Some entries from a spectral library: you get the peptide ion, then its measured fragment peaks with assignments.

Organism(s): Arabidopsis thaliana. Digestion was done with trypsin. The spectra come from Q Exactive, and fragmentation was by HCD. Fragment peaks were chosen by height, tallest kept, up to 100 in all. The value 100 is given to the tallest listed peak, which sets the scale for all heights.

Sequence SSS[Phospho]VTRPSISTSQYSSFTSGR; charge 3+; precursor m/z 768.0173
171.077 4 int ST-H2O
175.072 7 b2+
175.119 3 y1+
189.087 4 int ST
216.098 11 int SQ
226.082 5
226.239 4
226.254 8
232.141 5 y2+
244.093 4 b3-H3PO4+
315.203 3
319.173 8 y3+
343.161 8 b4-H3PO4+
404.178 3 int STSQ
420.220 19 y4+
447.247 3
452.711 4 y8++
481.758 3
484.232 3
489.227 3 b9-H2O++
490.763 3
498.232 4 b9++
507.735 7 y9-H2O++
516.741 4 y9++
532.742 5 b10-H2O++
541.748 5 b10++
551.745 3 y10-NH3++
560.254 3 y10++
567.289 22 y5+
574.260 5
583.264 5 b11-H2O++
592.271 4 b11++
600.309 7 b6-H3PO4+
617.777 6
626.783 7 b12-H2O++
632.817 3
635.792 4 b12++
641.823 3
642.320 4
644.301 6
654.321 43 y6+
654.800 3
681.808 3
688.325 3
690.813 10 b13-H2O++
698.287 20 b6+
699.817 11 b13++
701.349 4
723.346 7 y7-H2O+
723.860 4
729.353 3
730.022 3
732.363 3 b14-H3PO4++
735.686 4
741.353 100 y7+
756.009 6
762.012 3 p-H2O+++
762.347 8 p-NH3+++
763.336 3
764.097 4
772.343 4 b14-H2O++
781.349 14 b14++
802.879 8 y15++
806.871 4
824.866 4 b15++
825.362 4 b15++ isotope
863.415 10
868.382 3 b16++
880.935 5 y16++
886.405 4 y8-H2O+
897.478 5 b9-H3PO4+
904.416 80 y8+
931.455 8 y17++
931.957 12 y17++ isotope
936.950 10
966.498 3
977.444 4 b9-H2O+
980.985 3 y18++
984.516 4 b10-H3PO4+
995.457 13 b9+
1015.450 7 y9-NH3+
1016.000 3
1016.474 3
1032.476 21 y9+
1064.480 10
1073.007 4
1082.488 5 b10+
1085.577 3
1102.483 4 y10-NH3+
1119.506 15 y10+
1165.522 5 b11-H2O+
1172.586 4 b12-H3PO4+
1183.537 3 b11+
1220.551 4 y11+
1241.617 3
1252.559 6 b12-H2O+
1270.569 4 b12+
1300.652 4 b13-H3PO4+
1307.587 7 y12+
1398.628 7 b13+
Posterior probability: 90%

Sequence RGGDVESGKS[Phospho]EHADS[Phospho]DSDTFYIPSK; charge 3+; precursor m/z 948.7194
214.130 3 b2+
216.135 2 y2-H2O+
226.243 26
226.259 9
234.145 6 y2+
272.172 3
311.314 2
313.187 5 y3-H2O+
331.197 70 y3+
331.223 3
354.296 2
386.178 9 b4+
426.390 2
444.281 7 y4+
462.411 1
478.230 2 b10-H3PO4++
577.766 2 y10-H2O++
587.317 2
597.785 2
611.283 4 b12-H3PO4++
614.288 5 b6+
646.800 2 b13-H3PO4++
647.302 2 b13-H3PO4++ isotope
655.818 2
658.351 2
660.274 2 b12++
664.921 2
665.257 4
695.791 4 b13++
703.966 2
704.318 7 b14-H3PO4++
704.945 2
738.836 2
753.304 4 b14++
762.311 2
768.308 2
796.833 2
805.349 2
831.837 3 y14++
839.179 2
840.739 2
861.700 4
877.026 5
877.390 2
877.714 4
883.030 16
883.401 24
886.440 11 b9+
889.410 4
894.319 3 b16++
899.900 2
900.848 2
910.057 8
915.686 35
916.059 100 p-H3PO4+++
922.055 2
924.361 2
927.019 3
930.875 2 y16-H3PO4++
942.342 3
942.713 5 p-H2O+++
955.461 3 b10-H3PO4+
995.347 3 b18++
997.896 2
1021.433 4
1057.518 3 y9+
1058.537 2
1061.920 5
1070.415 3 b20-H3PO4++
1070.919 5 b20-H3PO4++ isotope
1084.510 2 b11-H3PO4+
1088.961 3
1102.964 6
1137.954 4
1142.945 3
1146.006 3
1150.499 3
1151.946 10 b21-H3PO4++
1159.502 9
1169.012 3
1172.548 4 y10+
1194.489 2
1199.489 3
1199.988 5
1200.953 4
1201.441 9
1208.490 16 b22-H3PO4++
1244.495 2
1257.483 10 b22++
1339.553 3 y11+
Posterior probability: 95%